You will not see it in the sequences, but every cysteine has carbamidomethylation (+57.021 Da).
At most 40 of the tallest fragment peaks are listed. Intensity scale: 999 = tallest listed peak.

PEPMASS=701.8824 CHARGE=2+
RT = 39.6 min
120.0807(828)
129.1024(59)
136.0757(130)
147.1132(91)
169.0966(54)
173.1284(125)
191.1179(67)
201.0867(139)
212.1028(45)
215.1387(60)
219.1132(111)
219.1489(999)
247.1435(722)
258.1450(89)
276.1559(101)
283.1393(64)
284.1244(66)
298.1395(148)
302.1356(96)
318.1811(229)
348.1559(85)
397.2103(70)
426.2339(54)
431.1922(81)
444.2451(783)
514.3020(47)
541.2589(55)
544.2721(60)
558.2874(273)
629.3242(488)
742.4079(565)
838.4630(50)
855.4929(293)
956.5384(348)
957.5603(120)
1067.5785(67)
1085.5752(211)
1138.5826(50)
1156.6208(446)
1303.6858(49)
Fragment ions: 147.1132 -> y1 | 276.1559 -> y2 | 444.2451 -> y4 | 558.2874 -> y5 | 629.3242 -> y6 | 742.4079 -> y7 | 855.4929 -> y8 | 956.5384 -> y9 | 1085.5752 -> y10 | 1156.6208 -> y11 | 1303.6858 -> y12 | 247.1435 -> b2 | 318.1811 -> b3 | 129.1024 -> y1-H2O | 258.1450 -> y2-H2O | 426.2339 -> y4-H2O | 541.2589 -> y5-NH3 | 838.4630 -> y8-NH3 | 1067.5785 -> y10-H2O | 219.1489 -> a2 | 169.0966 -> int PA | 191.1179 -> int FA-CO | 201.0867 -> int AE | 212.1028 -> int NP | 215.1387 -> int TL | 219.1132 -> int FA | 283.1393 -> int ANP | 284.1244 -> int AET-H2O | 298.1395 -> int PAE | 302.1356 -> int AET | 348.1559 -> int FAE | 120.0807 -> imm. F
Putative IDs: {"VFAETLLANPAEK": 0.99}
Modified residues: none
Elemental formula: C64H103N15O20
Calculated monoisotopic mass: 1401.7504 Da
Bonds covered: 11 of 12
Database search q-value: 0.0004
Neutral mass: 1401.750 Da
Residues whose order the peaks leave open: P10-A11

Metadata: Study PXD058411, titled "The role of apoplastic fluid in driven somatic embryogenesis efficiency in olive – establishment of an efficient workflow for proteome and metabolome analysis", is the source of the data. Material from Olea europaea subsp. europaea was analysed. Conditions of this sample: strain: cultivar Galega vulgar, embryogenic line; material: conditioned culture medium (secretome). Digested with trypsin. Recorded on Orbitrap Exploris 240.